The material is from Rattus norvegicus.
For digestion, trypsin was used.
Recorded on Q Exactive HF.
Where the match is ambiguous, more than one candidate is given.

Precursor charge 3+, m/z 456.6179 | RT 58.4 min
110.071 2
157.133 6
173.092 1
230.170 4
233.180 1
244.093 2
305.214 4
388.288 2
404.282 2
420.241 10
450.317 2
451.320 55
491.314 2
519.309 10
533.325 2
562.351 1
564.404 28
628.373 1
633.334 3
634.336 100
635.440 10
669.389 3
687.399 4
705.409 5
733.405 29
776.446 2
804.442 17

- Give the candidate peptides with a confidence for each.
  [TMTpro]-DVDVALK[TMTpro] (confident)

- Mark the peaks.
  305.214  cleaved tag
420.241  b1
451.320  y1
491.314  a2
519.309  b2
564.404  y2
634.336  b3
635.440  y3
705.409  a4
733.405  b4
776.446  a5
804.442  b5

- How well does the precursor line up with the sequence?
  The theoretical m/z is 456.6178, which gives an error of +0.1 ppm.